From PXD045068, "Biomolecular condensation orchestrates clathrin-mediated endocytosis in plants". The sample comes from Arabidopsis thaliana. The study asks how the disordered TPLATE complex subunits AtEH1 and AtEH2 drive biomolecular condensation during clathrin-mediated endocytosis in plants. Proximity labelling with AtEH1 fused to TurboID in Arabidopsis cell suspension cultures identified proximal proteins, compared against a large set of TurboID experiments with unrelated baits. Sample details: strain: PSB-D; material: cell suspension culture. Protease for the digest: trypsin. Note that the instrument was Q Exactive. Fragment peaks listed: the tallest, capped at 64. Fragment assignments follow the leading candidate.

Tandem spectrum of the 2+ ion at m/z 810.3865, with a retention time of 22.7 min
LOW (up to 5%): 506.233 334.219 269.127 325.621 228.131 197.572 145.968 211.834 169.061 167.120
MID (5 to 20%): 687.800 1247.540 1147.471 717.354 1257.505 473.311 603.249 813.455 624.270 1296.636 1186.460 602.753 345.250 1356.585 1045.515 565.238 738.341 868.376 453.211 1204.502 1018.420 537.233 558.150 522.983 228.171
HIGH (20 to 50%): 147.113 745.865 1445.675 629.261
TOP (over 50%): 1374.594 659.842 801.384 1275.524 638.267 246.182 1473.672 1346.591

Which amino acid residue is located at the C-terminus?
That is lysine (K).

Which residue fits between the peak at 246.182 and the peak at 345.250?
With a residue mass of 99.068, valine (V) matches the gap of 99.068.

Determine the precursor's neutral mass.
A neutral mass of 1618.758 Da follows from (m/z − 1.00728) × 2.

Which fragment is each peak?
y1+ at 147.113, b2-H2O+ at 169.061, y2-H2O+ at 228.171, y2+ at 246.182, y3+ at 345.250, y5+ at 473.311, int(GYER) at 506.233, b10-H2O++ at 565.238, b11++ at 602.753, b11++ isotope at 603.249, b12-H2O++ at 629.261, b12++ at 638.267, y12++ at 659.842, b13++ at 687.800, y13++ at 717.354, y14++ at 745.865, prec-H2O++ at 801.384, y8+ at 813.455, b9+ at 1018.420, b10+ at 1147.471, b11-H2O+ at 1186.460, b11+ at 1204.502, a12+ at 1247.540, b12-H2O+ at 1257.505, b12+ at 1275.524, b13-H2O+ at 1356.585, b13+ at 1374.594, a14+ at 1445.675, b14+ at 1473.672

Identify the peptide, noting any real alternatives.
EGDGYERPNEGAVVK - very high

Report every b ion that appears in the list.
b9, b10, b11, b12, b13 and b14.

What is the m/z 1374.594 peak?
Peak m/z 1374.594 -> b13+: the first 13 residues (EGDGYERPNEGAV), charge 1+.

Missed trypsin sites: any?
No, none.